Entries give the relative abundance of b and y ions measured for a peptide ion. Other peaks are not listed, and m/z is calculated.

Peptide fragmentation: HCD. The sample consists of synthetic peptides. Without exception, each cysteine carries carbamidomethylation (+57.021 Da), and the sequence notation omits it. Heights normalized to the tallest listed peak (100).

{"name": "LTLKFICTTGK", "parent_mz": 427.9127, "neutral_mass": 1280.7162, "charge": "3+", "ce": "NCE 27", "mz": [147.113, 204.134, 215.139, 283.634, 305.182, 328.223, 406.230, 477.758, 534.299, 566.260, 584.823, 603.386, 679.344, 716.471, 826.413, 954.508], "I": [12, 14, 30, 2, 14, 5, 23, 75, 49, 42, 96, 9, 31, 2, 100, 26], "ann": ["y1", "y2", "b2", "y5²⁺", "y3", "b3", "y4", "y8²⁺", "y9²⁺", "y5", "y10²⁺", "b5", "y6", "b6", "y7", "y8"]}

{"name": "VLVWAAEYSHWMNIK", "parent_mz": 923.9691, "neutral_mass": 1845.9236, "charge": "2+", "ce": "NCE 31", "mz": [147.113, 213.160, 260.197, 312.228, 374.240, 498.307, 505.280, 569.345, 639.800, 640.382, 675.319, 691.360, 768.359, 817.893, 828.419, 874.435, 915.451, 1078.514, 1207.556, 1278.594, 1349.631, 1535.710, 1634.778], "I": [12, 100, 9, 30, 12, 8, 12, 9, 7, 2, 12, 18, 20, 10, 15, 3, 20, 19, 21, 45, 42, 27, 7], "ann": ["y1", "b2", "y2", "b3", "y3", "b4", "y4", "b5", "y10²⁺", "b6", "y11²⁺", "y5", "y12²⁺", "y13²⁺", "y6", "y14²⁺", "y7", "y8", "y9", "y10", "y11", "y12", "y13"]}

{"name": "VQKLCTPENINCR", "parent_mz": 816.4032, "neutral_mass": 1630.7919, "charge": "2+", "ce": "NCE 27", "mz": [228.134, 356.229, 449.193, 469.313, 629.344, 702.840, 730.392, 766.869, 902.415, 1003.463, 1163.493, 1276.577, 1404.672], "I": [45, 16, 12, 37, 12, 100, 25, 19, 84, 33, 80, 54, 23], "ann": ["b2", "b3", "y3", "b4", "b5", "y11²⁺", "b6", "y12²⁺", "y7", "y8", "y9", "y10", "y11"]}

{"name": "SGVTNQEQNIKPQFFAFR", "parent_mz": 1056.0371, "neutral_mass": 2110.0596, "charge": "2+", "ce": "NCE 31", "mz": [145.061, 175.119, 244.129, 322.187, 345.177, 393.224, 459.220, 540.293, 587.278, 687.361, 716.321, 762.902, 815.420, 826.931, 844.380, 883.952, 895.447, 912.473, 934.476, 958.422, 984.010, 1012.521, 1040.568, 1071.506, 1153.652, 1199.601, 1267.695, 1395.753, 1524.796], "I": [1, 9, 4, 5, 4, 9, 5, 8, 6, 6, 6, 1, 3, 3, 3, 6, 3, 100, 8, 5, 1, 1, 30, 12, 7, 2, 10, 7, 5], "ann": ["b2", "y1", "b3", "y2", "b4", "y3", "b5", "y4", "b6", "y5", "b7", "y12²⁺", "y6", "y13²⁺", "b8", "y14²⁺", "b16²⁺", "y7", "y15²⁺", "b9", "y16²⁺", "y17²⁺", "y8", "b10", "y9", "b11", "y10", "y11", "y12"]}

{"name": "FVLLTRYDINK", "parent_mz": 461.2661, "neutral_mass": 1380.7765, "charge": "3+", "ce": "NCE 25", "mz": [147.113, 247.144, 261.156, 360.228, 365.734, 374.240, 404.719, 455.243, 489.267, 511.785, 568.327, 617.861, 652.330, 808.431, 909.479, 1008.551, 1022.563, 1121.635], "I": [3, 11, 2, 1, 1, 3, 1, 4, 1, 14, 100, 15, 1, 1, 1, 1, 1, 1], "ann": ["y1", "b2", "y2", "b3", "b6²⁺", "y3", "y6²⁺", "y7²⁺", "y4", "y8²⁺", "y9²⁺", "y10²⁺", "y5", "y6", "y7", "b8", "y8", "b9"]}

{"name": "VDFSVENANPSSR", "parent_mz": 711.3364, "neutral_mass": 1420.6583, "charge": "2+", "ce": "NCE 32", "mz": [175.119, 215.103, 262.151, 316.162, 349.183, 362.171, 437.704, 446.236, 449.203, 487.239, 548.271, 560.279, 604.289, 631.316, 677.314, 745.359, 791.357, 862.394, 874.401, 973.470, 976.437, 1060.502, 1207.570, 1322.597], "I": [5, 26, 4, 9, 4, 10, 1, 57, 12, 1, 2, 30, 1, 24, 1, 49, 1, 2, 100, 33, 1, 37, 9, 5], "ann": ["y1", "b2", "y2", "y6²⁺", "y3", "b3", "y8²⁺", "y4", "b4", "y9²⁺", "b5", "y5", "y11²⁺", "y6", "b6", "y7", "b7", "b8", "y8", "y9", "b9", "y10", "y11", "y12"]}

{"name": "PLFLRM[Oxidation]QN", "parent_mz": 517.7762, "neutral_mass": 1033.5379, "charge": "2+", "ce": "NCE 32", "mz": [133.061, 211.144, 261.119, 314.202, 339.174, 358.213, 387.720, 408.155, 412.708, 451.749, 469.250, 564.256, 627.398, 677.340, 774.433, 824.408, 902.492, 937.492], "I": [8, 75, 1, 1, 1, 17, 2, 3, 2, 3, 2, 16, 5, 30, 4, 100, 3, 35], "ann": ["y1", "b2", "y2", "b5²⁺", "y5²⁺", "b3", "b6²⁺", "y3", "y6²⁺", "b7²⁺", "y7²⁺", "y4", "b5", "y5", "b6", "y6", "b7", "y7"]}

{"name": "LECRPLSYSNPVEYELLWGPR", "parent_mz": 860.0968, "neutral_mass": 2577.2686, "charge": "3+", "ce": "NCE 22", "mz": [175.119, 243.134, 272.172, 329.193, 515.273, 559.266, 610.790, 628.357, 659.316, 679.859, 708.851, 736.880, 741.441, 773.372, 854.904, 856.435, 870.483, 919.425, 975.967, 1010.512, 1019.498, 1032.509, 1033.547, 1106.530, 1125.549, 1162.589, 1220.573, 1261.658, 1358.710], "I": [12, 7, 21, 100, 69, 5, 32, 33, 30, 57, 27, 7, 26, 34, 13, 7, 20, 36, 27, 7, 7, 19, 44, 9, 12, 54, 39, 8, 16], "ann": ["y1", "b2", "y2", "y3", "y4", "b4", "b10²⁺", "y5", "b11²⁺", "y11²⁺", "b12²⁺", "y12²⁺", "y6", "b13²⁺", "b14²⁺", "b7", "y7", "b15²⁺", "b16²⁺", "y17²⁺", "b8", "b17²⁺", "y8", "b9", "b18²⁺", "y9", "b10", "y10", "y11"]}

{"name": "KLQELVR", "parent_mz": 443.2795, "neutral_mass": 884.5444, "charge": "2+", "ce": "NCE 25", "mz": [175.119, 242.186, 274.187, 322.690, 370.245, 379.232, 387.271, 499.287, 516.314, 612.372, 644.373, 711.440, 757.457], "I": [12, 9, 3, 2, 4, 2, 9, 3, 21, 2, 100, 7, 95], "ann": ["y1", "b2", "y2", "y5²⁺", "b3", "y6²⁺", "y3", "b4", "y4", "b5", "y5", "b6", "y6"]}